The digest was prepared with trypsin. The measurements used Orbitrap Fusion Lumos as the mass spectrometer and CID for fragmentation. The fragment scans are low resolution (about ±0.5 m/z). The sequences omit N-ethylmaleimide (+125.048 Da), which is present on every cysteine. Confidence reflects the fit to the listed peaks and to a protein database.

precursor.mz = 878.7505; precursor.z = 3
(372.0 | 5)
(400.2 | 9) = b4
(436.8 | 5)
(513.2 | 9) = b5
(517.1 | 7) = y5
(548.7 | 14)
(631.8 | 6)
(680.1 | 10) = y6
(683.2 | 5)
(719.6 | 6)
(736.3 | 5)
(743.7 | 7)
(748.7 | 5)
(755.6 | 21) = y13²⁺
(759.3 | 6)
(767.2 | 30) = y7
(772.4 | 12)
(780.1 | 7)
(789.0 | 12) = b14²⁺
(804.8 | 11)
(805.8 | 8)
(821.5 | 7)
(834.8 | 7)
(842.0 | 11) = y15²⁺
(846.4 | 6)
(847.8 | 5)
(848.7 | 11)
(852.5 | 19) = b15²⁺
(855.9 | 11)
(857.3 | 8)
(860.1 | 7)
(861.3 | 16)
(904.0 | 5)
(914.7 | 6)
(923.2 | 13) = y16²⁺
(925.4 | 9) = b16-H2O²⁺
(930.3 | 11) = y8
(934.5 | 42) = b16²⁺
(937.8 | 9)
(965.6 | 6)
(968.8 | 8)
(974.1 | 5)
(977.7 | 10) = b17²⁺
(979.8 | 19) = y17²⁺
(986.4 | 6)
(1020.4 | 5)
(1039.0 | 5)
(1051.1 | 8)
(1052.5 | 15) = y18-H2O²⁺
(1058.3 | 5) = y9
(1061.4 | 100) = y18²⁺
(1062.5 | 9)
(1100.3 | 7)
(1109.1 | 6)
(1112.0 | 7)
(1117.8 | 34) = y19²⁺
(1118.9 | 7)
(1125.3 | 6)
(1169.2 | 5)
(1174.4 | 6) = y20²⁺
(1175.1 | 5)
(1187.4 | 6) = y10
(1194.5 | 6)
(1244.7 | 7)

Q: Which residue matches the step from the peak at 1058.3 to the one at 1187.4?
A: Between the peaks lies a gap of 129.1, matching glutamate (E), for which the residue mass is 129.0.

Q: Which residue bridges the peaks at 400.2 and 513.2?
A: The interval measures 113.0 and matches leucine or isoleucine (L/I), residue mass 113.1.

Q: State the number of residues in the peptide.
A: 23 residues in total.

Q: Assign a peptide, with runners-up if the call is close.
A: DGNLIYLYATHADEQYSYIDAAK (very high, 99%)

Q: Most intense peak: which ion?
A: The peak at m/z 1061.4 belongs to y18²⁺, i.e. the last 18 residues (YLYATHADEQYSYIDAAK), charge 2+.

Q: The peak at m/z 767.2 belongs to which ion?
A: The ion y7 accounts for m/z 767.2: the last 7 residues (SYIDAAK), charge 1+.

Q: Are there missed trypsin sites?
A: None were missed.